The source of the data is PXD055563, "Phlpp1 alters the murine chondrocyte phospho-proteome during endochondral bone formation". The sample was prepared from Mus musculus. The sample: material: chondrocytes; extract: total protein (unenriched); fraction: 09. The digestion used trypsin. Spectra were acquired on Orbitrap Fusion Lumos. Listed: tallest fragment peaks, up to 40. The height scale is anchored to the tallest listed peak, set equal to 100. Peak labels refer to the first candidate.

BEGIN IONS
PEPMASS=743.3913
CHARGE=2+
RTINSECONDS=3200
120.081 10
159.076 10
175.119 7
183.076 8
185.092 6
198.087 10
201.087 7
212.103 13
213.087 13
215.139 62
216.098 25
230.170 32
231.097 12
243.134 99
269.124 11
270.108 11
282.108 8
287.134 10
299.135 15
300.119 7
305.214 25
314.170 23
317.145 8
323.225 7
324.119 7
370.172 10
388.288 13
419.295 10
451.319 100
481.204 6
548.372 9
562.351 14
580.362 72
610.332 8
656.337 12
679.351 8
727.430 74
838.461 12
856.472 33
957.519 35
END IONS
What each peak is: y1 +K(tmtpro) at 451.319, y2 +E at 580.362, y3 +F at 727.430, y4 +E at 856.472, y5 +T at 957.519, b2 +IE at 243.134, b3 +A at 314.170, y2-H2O at 562.351, y4-H2O at 838.461, a2 at 215.139, int(AS) at 159.076, int(EA-H2O) at 183.076, int(SQ-H2O) at 198.087, int(EA) at 201.087, int(TE-H2O) at 213.087, int(SQ) at 216.098, int(TE) at 231.097, int(ASQ-H2O) at 269.124, int(ASQ) at 287.134, int(SQT-H2O) at 299.135, int(SQT) at 317.145, immonium F at 120.081, tag ion at 305.214
Shortlist:
  IEASQTEFEK(tmtpro): very strong, 99%
PTMs: a TMTpro tag on K10; Formula: C59[13C]7H105N13[15N]2O23; Mass error: -0.2 ppm; Bonds covered: 7 of 9; Measured neutral mass: 1484.768 Da; Stretches of unproven order: I1-E2, S4-Q5